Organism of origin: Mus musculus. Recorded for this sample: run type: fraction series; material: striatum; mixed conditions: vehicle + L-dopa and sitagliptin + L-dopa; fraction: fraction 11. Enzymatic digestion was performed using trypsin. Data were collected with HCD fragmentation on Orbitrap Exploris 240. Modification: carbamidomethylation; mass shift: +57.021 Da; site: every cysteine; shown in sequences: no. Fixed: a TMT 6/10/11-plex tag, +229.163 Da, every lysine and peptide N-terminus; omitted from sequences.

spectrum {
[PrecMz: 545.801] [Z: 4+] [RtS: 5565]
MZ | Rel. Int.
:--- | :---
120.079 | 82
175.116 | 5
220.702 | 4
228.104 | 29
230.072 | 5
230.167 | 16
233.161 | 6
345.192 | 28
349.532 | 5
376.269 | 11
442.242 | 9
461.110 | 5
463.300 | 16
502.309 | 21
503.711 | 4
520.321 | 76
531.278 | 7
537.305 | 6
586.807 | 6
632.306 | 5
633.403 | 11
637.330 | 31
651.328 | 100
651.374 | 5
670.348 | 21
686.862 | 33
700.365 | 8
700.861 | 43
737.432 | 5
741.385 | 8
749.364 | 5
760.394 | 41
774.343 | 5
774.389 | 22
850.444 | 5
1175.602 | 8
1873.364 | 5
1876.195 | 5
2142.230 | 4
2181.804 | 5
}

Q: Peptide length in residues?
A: The peptide has 16 residues.

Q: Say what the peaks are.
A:
ion	m/z
y1+ +K	376.269
y2+ +S	463.300
y3+ +G	520.321
y4+ +I	633.403
b1+ +D	345.192
b2+ +P	442.242
b4+ +LD	670.348
b5+ +A	741.385
b9++	586.807
b10++ +E	651.328
b11++ +V	700.861
b12++ +F	774.389
y3-H2O+	502.309
b14-H2O++	850.444
immonium F	120.079
intact tag	230.167

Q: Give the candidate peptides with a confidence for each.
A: DPLDAFARGEVFIGSK 0.99

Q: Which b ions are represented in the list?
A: b1, b2, b4, b5, b9, b10, b11 and b12.

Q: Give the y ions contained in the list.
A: y1, y2, y3 and y4.

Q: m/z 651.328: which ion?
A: Peak m/z 651.328 -> b10++: the first 10 residues (DPLDAFARGE), charge 2+.